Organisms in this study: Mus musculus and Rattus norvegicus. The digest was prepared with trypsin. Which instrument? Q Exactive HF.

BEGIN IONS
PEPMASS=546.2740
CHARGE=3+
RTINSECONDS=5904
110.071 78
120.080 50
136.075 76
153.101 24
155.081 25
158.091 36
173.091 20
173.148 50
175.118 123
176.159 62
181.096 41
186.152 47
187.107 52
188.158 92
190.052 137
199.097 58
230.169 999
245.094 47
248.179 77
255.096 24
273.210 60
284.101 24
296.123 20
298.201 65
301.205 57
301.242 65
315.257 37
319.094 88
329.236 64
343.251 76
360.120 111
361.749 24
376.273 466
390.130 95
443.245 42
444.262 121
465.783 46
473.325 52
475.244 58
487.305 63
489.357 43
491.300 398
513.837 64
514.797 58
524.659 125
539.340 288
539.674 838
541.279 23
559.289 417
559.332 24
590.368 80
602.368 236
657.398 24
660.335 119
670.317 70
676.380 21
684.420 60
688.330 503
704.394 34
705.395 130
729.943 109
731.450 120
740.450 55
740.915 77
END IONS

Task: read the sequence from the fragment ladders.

For the precursor at m/z 546.2740 in charge state 3+, the neutral mass is 1635.800 Da.

y ladder, starting at 19.018 for water plus a proton, read from the C-terminus:
y1 376.273: +357.255 = K(+229.16)
y2 491.300: +115.027 = D
y3 590.368: +99.068 = V
y4 705.395: +115.027 = D
What remains between the final y ion and the whole peptide (MH+)? 931.41 = a gap of unknown composition

b-ion series, N-terminus onward, starting at 1.007 (a proton):
b1 329.236: +328.229 = V with the terminal +229.16
b2 444.262: +115.026 = D
b3 559.289: +115.027 = D
b4 688.330: +129.041 = E

Joining the ladders at b 688.330 and y 705.395: 244.09 = a gap that could be M(+15.99) + P

Putting the steps together: (tmt)-VDDE(244.09 Da)DVDK(tmt). This is not a full sequence.

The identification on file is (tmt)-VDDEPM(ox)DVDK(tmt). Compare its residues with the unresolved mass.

The gap of 244.09 is PM(ox), calculated 244.088.
Whole peptide: calculated 1635.807 Da, measured 1635.800.

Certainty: almost certain, 99%
Interpreted peaks:
- 230.169: whole tag
- 301.242: a1
- 329.236: b1
- 360.120: internal-PM(ox)D
- 376.273: y1
- 443.245: y6-CH4SO++
- 444.262: b2
- 475.244: y6++
- 491.300: y2
- 541.279: b3-H2O
- 559.289: b3
- 590.368: y3
- 660.335: a4
- 670.317: b4-H2O
- 688.330: b4
- 705.395: y4